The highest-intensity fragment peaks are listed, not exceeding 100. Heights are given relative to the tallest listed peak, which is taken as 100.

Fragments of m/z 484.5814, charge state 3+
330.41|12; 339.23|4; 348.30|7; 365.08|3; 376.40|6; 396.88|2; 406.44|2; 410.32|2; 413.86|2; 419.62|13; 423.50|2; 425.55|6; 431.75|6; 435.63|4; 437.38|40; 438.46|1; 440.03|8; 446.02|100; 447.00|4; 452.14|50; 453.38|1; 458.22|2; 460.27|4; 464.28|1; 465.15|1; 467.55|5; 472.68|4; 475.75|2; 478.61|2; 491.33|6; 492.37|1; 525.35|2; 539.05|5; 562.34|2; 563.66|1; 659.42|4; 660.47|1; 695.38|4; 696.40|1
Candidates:
#1 [TMT6plex]-HASTS[Phospho]PADK[TMT6plex] (prob. 90%)
#2 [TMT6plex]-HAST[Phospho]SPADK[TMT6plex] (prob. 5%)
These differ only in where the modification sits.
PTMs: a TMT 6/10/11-plex tag on the N-terminus, phosphorylation on S5 and a TMT 6/10/11-plex tag on K9
Molecular formula: C53[13C]8H101N14[15N]2O22P
Theoretical neutral mass: 1450.7223 Da
Matched intensity: 62%
Bond coverage: 4 of 8
Protein match: E3 ubiquitin-protein ligase UBR4 (Ubr4, A2AN08)
Residues: 1757-1765
Taxon: Mus musculus
Neutral mass: 1450.722 Da
Order not fixed by the main ion series: H1-S5
Interpreted peaks (first sequence): 446.02: b6++, 452.14: precursor-H3PO4+++, 330.41: y4++, 348.30: b5-H3PO4++, 491.33: y2, 376.40: y1, 695.38: b5-H3PO4, 339.23: a1, 659.42: y4, 396.88: b6-H3PO4++, 562.34: y3, 660.47: y4 isotope, 492.37: y2 isotope, 696.40: b5-H3PO4 isotope

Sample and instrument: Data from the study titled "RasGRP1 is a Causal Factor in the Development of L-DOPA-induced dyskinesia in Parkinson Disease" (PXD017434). Organism(s): Mus musculus. Sample details: material: striatum; treatment: L-DOPA; extract: phosphopeptide enrichment (Fe-NTA). Proteins were proteolysed with trypsin. Acquisition details: instrument Orbitrap Fusion, fragmentation CID. Expect fragment mass errors of up to 0.5 m/z.